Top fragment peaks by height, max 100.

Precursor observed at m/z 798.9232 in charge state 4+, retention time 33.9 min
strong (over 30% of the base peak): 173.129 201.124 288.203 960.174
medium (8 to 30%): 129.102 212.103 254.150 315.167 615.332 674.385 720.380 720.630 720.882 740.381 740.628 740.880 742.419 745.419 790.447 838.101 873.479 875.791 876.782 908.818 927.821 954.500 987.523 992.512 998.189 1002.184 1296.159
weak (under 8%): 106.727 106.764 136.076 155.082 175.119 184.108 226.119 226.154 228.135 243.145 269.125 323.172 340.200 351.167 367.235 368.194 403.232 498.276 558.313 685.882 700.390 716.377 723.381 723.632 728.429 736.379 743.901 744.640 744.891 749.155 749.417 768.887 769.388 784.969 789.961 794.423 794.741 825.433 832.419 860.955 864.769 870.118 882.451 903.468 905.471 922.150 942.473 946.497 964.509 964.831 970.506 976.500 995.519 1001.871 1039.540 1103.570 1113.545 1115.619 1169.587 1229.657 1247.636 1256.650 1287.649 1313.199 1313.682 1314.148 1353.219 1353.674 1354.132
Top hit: SINPGVIMNNRLYAYSGLNKNQAGTLDLR
Confidence: very high, 99%
Alternatives: none close
Chemical formula: C138H226N42O43S
Explained intensity: 71%
Cleavages seen: 21 of 28
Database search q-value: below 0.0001
Protein match: alpha-L-fucosidase (Amuc_0010, B2UL68)
Location: 302-330
Protein's organism: Akkermansia muciniphila
Residues the ladder does not order: S1-I2, N9-L12, G17-L18, G24-L26
Assigned peaks: immonium Y at 136.076, PG internal at 155.082, a2 at 173.129, y1 at 175.119, NP-CO internal at 184.108, b2 at 201.124, NP internal at 212.103, IN internal at 228.135, NK internal at 243.145, PGV internal at 254.150, NPG internal at 269.125, y2 at 288.203, b3 at 315.167, PGVI internal at 367.235, NPGV internal at 368.194, y3 at 403.232, NNRL internal at 498.276, y10++ at 558.313, y11++ at 615.332, y6 at 674.385, y13++ at 700.390, y26++++ at 720.380, y26++++ 13C at 720.630, y26++++ 13C2 at 720.882, y14++ at 743.901, y7 at 745.419, y21+++ at 794.423, y15++ at 825.433, y22+++ at 838.101, y16++ at 860.955, y8 at 873.479, y23+++ at 875.791, y24+++ at 908.818, y25+++ at 927.821, y17++ at 942.473, y26+++ at 960.174, y9-NH3 at 970.506, y9 at 987.523, y27+++ at 998.189, b19++ at 1039.540, b20++ at 1103.570, y10 at 1115.619, y11 at 1229.657, y22-H2O++ at 1247.636, y22++ at 1256.650, y23++ at 1313.199

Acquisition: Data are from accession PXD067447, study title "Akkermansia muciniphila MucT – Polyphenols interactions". The sample material stems from Akkermansia muciniphila ATCC BAA-835. Recorded for this sample: strain: MucT (ATCC BAA-835); material: cells; medium: basal medium; treatment: vehicle control; time: 12 h. Cleaved with trypsin. The mass spectrometer used was Orbitrap Exploris 480, with HCD as the fragmentation method.